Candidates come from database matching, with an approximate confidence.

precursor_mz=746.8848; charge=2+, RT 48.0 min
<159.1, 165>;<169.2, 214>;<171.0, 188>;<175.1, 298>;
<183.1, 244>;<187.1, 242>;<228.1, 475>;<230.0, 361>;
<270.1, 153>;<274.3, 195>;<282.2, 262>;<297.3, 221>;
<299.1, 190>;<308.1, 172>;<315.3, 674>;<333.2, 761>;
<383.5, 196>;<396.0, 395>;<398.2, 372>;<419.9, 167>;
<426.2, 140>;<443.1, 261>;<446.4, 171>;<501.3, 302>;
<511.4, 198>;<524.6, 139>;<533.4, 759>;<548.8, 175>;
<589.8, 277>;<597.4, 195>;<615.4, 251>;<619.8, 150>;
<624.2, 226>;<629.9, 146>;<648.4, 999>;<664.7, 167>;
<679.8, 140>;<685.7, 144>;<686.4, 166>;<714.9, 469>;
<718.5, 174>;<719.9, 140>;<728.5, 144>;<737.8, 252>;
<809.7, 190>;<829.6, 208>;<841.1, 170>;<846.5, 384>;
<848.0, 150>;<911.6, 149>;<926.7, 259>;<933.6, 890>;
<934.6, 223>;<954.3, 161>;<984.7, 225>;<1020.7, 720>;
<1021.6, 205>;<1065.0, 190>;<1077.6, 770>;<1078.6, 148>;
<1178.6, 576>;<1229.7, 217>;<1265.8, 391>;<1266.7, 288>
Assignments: 175.1 y1+ +R | 333.2 y3+ +GT | 446.4 y4+ +L | 533.4 y5+ +S | 648.4 y6+ +D | 846.5 y8+ +VV | 933.6 y9+ +S | 1020.7 y10+ +S | 1077.6 y11+ +G | 1178.6 y12+ +T | 589.8 y12++ | 1265.8 y13+ +S | 718.5 y15++ +AV | 228.1 b3+ +GAV | 315.3 b4+ +S | 297.3 b4-H2O+ | 398.2 b5-H2O+ | 728.5 b9-H2O+ | 737.8 prec-H2O++ | 934.6 y9+ isotope | 1021.6 y10+ isotope | 1078.6 y11+ isotope | 1266.7 y13+ isotope
First choice: GAVSTGSSVVDSLGTR
Confidence: 99%
Formula: C60H105N19O25
Mass error: +1.4 ppm
Share of listed intensity explained: 55%
Backbone bonds with an ion: 12 of 15
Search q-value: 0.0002
Neutral mass: 1491.755 Da

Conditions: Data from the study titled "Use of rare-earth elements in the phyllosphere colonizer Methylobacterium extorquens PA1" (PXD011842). Organism(s): Methylorubrum extorquens PA1. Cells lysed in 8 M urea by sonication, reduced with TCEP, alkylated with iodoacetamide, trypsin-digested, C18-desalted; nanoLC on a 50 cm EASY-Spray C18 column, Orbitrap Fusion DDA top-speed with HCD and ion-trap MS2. The sample: strain: PA1; material: bacterial cells. The digest was prepared with trypsin. Instrument: Orbitrap Fusion (fragmentation by HCD). Fragment m/z values are accurate only to about 0.5.